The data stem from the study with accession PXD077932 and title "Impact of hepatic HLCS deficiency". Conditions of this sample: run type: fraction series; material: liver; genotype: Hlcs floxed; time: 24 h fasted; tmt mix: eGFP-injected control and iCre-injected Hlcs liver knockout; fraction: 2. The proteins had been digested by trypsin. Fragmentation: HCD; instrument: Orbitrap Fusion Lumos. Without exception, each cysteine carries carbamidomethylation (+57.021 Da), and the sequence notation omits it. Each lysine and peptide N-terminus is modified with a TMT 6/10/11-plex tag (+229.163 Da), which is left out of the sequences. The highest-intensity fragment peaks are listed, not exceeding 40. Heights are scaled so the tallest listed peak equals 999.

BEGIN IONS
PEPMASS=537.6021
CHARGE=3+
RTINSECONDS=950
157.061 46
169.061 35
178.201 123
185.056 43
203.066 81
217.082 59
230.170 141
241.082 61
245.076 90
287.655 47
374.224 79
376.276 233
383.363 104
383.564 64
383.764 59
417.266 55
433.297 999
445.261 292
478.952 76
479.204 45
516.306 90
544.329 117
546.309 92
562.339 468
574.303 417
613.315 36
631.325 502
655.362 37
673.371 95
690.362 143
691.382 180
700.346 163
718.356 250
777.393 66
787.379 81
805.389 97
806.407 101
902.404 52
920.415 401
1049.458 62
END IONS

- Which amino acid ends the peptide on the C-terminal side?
  Lysine, written K.

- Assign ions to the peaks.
  376.276 (y1) | 433.297 (y2) | 562.339 (y3) | 691.382 (y4) | 806.407 (y5) | 374.224 (b2) | 445.261 (b3) | 574.303 (b4) | 631.325 (b5) | 718.356 (b6) | 805.389 (b7) | 920.415 (b8) | 1049.458 (b9) | 544.329 (y3-H2O) | 673.371 (y4-H2O) | 613.315 (b5-H2O) | 700.346 (b6-H2O) | 787.379 (b7-H2O) | 902.404 (b8-H2O) | 417.266 (a3) | 546.309 (a4) | 690.362 (a6) | 777.393 (a7) | 185.056 (int SD-H2O) | 203.066 (int SD) | 217.082 (int DE-CO) | 245.076 (int DE) | 230.170 (intact tag)

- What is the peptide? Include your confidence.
  GSAEGSSDEEGK (prob. 99%)

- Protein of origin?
  Hepatoma-derived growth factor (Hdgf, P51859), residues 127 to 138.

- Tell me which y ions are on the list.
  y1, y2, y3, y4 and y5.

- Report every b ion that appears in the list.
  b2, b3, b4, b5, b6, b7, b8 and b9.